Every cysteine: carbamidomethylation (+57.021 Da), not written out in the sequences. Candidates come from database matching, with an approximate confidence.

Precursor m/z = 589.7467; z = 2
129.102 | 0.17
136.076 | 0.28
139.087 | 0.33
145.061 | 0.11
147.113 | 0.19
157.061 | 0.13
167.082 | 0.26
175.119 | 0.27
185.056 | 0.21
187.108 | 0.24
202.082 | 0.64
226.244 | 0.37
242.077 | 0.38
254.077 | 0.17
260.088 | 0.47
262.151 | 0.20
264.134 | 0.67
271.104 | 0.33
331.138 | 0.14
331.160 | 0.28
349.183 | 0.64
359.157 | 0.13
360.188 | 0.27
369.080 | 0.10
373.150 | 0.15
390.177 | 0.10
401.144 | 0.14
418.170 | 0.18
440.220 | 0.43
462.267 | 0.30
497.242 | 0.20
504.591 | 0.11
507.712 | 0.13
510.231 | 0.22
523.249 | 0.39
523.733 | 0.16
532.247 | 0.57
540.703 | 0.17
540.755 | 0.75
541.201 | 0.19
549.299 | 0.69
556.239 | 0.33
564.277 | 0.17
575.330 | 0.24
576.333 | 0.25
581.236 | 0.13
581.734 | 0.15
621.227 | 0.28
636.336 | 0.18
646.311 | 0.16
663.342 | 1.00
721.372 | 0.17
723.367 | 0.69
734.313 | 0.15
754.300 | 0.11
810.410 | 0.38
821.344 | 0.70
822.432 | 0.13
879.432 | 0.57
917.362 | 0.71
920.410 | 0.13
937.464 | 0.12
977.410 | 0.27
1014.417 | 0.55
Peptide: SNS[Phospho]FNSLSSR
Reliability: firm, 99%
Modifications: phosphorylation on S3
Monoisotopic mass: 1177.4765 Da
Intensity explained: 39%
Cleavages seen: 8 of 9
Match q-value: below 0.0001
Precursor neutral mass: 1177.479 Da
Order taken from the database: S1-N2
Fragment annotation: 175.119 [y(1) +R], 262.151 [y(2) +S], 349.183 [y(3) +S], 462.267 [y(4) +L], 549.299 [y(5) +S], 663.342 [y(6) +N], 810.410 [y(7) +F], 977.410 [y(8) +S[Phospho]], 202.082 [b(2) +SN], 369.080 [b(3) +S[Phospho]], 646.311 [y(6)-NH3], 879.432 [y(8)-H3PO4], 440.220 [y(8)-H3PO4^2+], 497.242 [y(9)-H3PO4^2+], 185.056 [b(2)-NH3], 271.104 [b(3)-H3PO4], 418.170 [b(4)-H3PO4], 540.755 [p-H3PO4^2+], 581.236 [p-NH3^2+], 581.734 [p-NH3^2+ M+1]

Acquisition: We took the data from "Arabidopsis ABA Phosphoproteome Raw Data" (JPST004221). The sample was obtained from Arabidopsis thaliana. Phosphopeptides enriched by HAMMOC (hydroxy acid-modified metal oxide chromatography); label-free quantification by data-dependent acquisition on a Q Exactive. Sample conditions: strain: Col-0; genotype: wild type; material: shoot; treatment: abscisic acid (ABA); dose: 50 µM; time: 90 min; extract: phosphopeptide enrichment (HAMMOC). Enzymatic digestion was performed using trypsin. Fragment spectra were generated by HCD and measured on Q Exactive.